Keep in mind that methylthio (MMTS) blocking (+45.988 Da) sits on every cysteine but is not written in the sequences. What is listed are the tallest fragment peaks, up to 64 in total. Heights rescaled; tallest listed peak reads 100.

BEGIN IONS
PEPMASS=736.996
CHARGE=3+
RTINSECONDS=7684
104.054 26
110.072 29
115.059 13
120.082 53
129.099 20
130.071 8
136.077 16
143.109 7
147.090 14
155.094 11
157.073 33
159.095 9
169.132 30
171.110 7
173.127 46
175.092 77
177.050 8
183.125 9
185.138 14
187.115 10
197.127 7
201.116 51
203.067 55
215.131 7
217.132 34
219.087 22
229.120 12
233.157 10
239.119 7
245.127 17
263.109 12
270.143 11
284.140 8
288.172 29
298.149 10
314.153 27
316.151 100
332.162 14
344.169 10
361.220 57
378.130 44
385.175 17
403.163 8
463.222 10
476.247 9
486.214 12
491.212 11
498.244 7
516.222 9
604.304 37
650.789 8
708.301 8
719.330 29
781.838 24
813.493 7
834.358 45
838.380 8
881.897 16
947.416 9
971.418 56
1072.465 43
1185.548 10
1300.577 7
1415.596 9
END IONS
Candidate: SDIMSIFDDLTHDDQDSVR
Reliability: 0.99
Other candidates: nothing close
PTMs: none
Calculated monoisotopic mass: 2207.9641 Da
Bond coverage: 15 of 18
Protein: Phosphatase PP2A regulatory subunit A/Splicing factor 3B subunit 1-like HEAT repeat domain-containing protein (KY290_023980, A0ABQ7UPE3)
Species: Solanum tuberosum
Measured neutral mass: 2207.966 Da
Ion assignments:
104.054 → M immonium
110.072 → H immonium
120.082 → F immonium
203.067 → b2
229.120 → DI internal
314.153 → IMS-H2O internal
316.151 → b3
332.162 → IMS internal
361.220 → y3
378.130 → FDD internal
463.222 → SIFD internal
476.247 → y4
486.214 → y8^2
491.212 → IFDD internal
604.304 → y5
650.789 → y11^2
708.301 → y12^2
719.330 → y6
781.838 → y13^2
834.358 → y7
838.380 → y14^2
881.897 → y15^2
947.416 → y16^2
971.418 → y8
1072.465 → y9
1185.548 → y10
1300.577 → y11
1415.596 → y12

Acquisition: Sample: Solanum tuberosum. The proteins underwent trypsin digestion. Spectra were acquired on Q Exactive.